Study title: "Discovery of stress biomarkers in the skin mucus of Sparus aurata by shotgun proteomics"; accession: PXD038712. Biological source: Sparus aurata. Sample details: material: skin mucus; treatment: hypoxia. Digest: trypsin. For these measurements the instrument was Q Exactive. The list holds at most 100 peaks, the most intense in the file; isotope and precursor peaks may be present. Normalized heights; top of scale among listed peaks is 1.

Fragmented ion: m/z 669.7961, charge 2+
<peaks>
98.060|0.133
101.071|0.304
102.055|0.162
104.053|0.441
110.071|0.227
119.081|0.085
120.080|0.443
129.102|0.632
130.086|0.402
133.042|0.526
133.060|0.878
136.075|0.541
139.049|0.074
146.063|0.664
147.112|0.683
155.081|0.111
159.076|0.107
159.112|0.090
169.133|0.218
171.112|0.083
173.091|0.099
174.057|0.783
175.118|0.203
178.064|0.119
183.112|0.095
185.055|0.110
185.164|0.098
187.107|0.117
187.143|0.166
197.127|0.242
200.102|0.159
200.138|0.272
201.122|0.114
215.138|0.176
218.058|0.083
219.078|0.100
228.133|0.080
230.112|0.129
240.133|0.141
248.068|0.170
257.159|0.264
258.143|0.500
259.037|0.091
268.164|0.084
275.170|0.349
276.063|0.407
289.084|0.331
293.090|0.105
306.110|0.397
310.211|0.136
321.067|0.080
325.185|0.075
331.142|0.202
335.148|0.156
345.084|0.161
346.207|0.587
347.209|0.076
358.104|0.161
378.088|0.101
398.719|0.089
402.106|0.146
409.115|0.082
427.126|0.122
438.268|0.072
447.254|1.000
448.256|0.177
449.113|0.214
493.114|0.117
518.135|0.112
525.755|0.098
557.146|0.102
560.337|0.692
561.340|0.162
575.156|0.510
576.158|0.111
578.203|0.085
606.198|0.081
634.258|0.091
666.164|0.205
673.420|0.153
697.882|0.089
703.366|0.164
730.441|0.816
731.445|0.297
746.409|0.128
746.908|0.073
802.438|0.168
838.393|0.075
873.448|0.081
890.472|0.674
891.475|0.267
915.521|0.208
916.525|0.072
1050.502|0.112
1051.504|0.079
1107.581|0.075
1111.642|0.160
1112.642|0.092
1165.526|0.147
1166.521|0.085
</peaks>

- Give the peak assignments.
  147.112 → y1 +K
275.170 → y2 +Q
346.207 → y3 +A
447.254 → y4 +T
560.337 → y5 +L
673.420 → y6 +L
730.441 → y7 +G
890.472 → y8 +C[Carbamidomethyl]
1050.502 → y9 +C[Carbamidomethyl]
525.755 → y9^2
1165.526 → y10 +D
174.057 → b1 +[Acetyl]-M
289.084 → b2 +D
449.113 → b3 +C[Carbamidomethyl]
666.164 → b5 +C[Carbamidomethyl]G
129.102 → y1-H2O
130.086 → y1-NH3
257.159 → y2-H2O
258.143 → y2-NH3
873.448 → y8-NH3
146.063 → a1
155.081 → internal-TA-H2O
171.112 → internal-GL
173.091 → internal-TA
187.143 → internal-LT-CO
197.127 → internal-LT-H2O
200.102 → internal-AQ
215.138 → internal-LT
218.058 → internal-C[Carbamidomethyl]G
248.068 → internal-DC[Carbamidomethyl]-CO
276.063 → internal-DC[Carbamidomethyl]
321.067 → internal-C[Carbamidomethyl]C[Carbamidomethyl]
331.142 → internal-C[Carbamidomethyl]GL
378.088 → internal-C[Carbamidomethyl]C[Carbamidomethyl]G
493.114 → internal-DC[Carbamidomethyl]C[Carbamidomethyl]G
101.071 → Imm-Q
104.053 → Imm-M
133.042 → Imm-C(cam)
347.209 → y3 isotope
448.256 → y4 isotope
561.340 → y5 isotope
731.445 → y7 isotope
891.475 → y8 isotope
1051.504 → y9 isotope
1166.521 → y10 isotope

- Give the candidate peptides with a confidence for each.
  - [Acetyl]-MDC[Carbamidomethyl]C[Carbamidomethyl]GLLTAQK: 99%

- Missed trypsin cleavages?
  No, none.

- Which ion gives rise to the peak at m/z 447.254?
  At m/z 447.254: y4, corresponding to the last 4 residues (TAQK), charge 1+.

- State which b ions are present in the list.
  b1, b2, b3 and b5.